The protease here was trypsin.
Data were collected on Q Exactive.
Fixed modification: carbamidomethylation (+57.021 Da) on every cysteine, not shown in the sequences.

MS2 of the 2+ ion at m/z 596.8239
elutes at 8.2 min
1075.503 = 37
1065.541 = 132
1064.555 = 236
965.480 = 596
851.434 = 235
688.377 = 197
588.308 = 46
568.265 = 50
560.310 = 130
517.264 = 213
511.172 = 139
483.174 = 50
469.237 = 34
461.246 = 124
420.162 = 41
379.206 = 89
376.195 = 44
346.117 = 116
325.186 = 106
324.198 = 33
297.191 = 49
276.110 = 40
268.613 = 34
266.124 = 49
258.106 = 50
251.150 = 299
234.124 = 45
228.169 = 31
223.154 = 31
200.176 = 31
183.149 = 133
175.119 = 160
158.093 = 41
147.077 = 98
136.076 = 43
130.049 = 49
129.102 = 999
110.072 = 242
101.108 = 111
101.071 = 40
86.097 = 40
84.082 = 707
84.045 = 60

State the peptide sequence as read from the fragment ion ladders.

With a charge of 2+, the precursor at m/z 596.8239 amounts to 1191.633 Da as a neutral molecule.

The y-ion series, read from the C-terminus, with a start of 19.018 (water plus a proton):
y1 175.119: +156.101 = R
y? 461.246: +286.127 = residues not identified by this step
y? 560.310: +99.064 = V
y? 688.377: +128.067 = Q
y? 851.434: +163.057 = Y
y? 965.480: +114.046 = N
y? 1064.555: +99.075 = V
The whole peptide (MH+) lies 128.09 above the last y ion, matching K

What the steps support is KVNYQV{286.127}R; they leave the rest open.

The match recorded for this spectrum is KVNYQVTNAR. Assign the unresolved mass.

TNA weighs 286.128, for the gap of 286.127.
Peptide mass: 1191.636 Da (calculated).

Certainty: 99%
Annotated peaks:
mz,ion
84.082,imm(K-17)
965.480,y(8)
1064.555,y(9)
851.434,y(7)
688.377,y(6)
175.119,y(1)
560.310,y(5)
461.246,y(4)
101.108,a(1)
325.186,b(3)-17
84.045,imm(Q-17)
588.308,precursor-17^2
136.076,imm(Y)
158.093,y(1)-17
101.071,imm(Q)
324.198,b(3)-18
200.176,a(2)
228.169,b(2)